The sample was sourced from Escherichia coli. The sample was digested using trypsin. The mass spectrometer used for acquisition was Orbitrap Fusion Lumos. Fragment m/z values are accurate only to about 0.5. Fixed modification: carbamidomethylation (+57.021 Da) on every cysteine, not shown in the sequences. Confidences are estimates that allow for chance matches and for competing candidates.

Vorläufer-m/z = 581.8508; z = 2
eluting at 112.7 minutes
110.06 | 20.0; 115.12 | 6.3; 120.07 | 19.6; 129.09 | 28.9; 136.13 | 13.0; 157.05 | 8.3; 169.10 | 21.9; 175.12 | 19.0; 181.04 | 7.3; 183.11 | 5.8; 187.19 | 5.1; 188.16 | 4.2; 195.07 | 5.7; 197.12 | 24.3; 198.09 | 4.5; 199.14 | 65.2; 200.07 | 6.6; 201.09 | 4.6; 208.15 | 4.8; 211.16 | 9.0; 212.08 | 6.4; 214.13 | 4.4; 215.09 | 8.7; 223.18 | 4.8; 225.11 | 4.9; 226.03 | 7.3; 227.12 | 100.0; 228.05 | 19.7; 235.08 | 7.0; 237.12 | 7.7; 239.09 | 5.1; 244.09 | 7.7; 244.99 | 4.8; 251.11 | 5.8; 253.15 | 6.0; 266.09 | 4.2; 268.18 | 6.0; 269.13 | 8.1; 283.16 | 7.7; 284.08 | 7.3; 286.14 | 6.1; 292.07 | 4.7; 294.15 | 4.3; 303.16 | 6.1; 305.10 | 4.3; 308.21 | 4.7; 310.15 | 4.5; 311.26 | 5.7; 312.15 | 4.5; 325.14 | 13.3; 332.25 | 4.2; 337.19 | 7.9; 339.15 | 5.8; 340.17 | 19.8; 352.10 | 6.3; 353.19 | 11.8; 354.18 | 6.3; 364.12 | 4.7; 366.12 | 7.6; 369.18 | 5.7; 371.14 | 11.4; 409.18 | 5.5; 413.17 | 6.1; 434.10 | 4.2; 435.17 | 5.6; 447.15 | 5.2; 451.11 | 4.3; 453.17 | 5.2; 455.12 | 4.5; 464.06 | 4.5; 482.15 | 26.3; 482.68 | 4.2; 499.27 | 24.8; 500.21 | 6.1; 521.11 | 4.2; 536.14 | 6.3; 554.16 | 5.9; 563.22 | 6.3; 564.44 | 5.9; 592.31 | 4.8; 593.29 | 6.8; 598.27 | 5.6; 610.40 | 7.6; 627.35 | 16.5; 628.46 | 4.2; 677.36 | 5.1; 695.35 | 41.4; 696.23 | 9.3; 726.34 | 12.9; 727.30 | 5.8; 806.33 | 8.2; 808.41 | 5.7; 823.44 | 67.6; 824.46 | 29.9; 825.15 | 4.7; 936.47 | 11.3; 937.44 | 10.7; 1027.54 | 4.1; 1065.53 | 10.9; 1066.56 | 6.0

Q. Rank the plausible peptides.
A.
1) PELPVQPVRK 99%

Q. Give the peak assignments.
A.
ion	m/z
y1-H2O	129.09
a2	199.14
b2	227.12
y2-NH3	286.14
y2	303.16
b3	340.17
a4	409.18
y4-NH3	482.15
y4	499.27
y4 13C	500.21
y5	627.35
y5 13C	628.46
y6	726.34
y6 13C	727.30
y7-NH3	806.33
y7	823.44
y7 13C	824.46
y8	936.47
y9	1065.53
y9 13C	1066.56

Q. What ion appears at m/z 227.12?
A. The ion at m/z 227.12 is b2, corresponding to the first 2 residues (PE), charge 1+.

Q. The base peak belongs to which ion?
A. m/z 227.12 is b2: the first 2 residues (PE), charge 1+.

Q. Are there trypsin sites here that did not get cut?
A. 1 left uncut: after R9.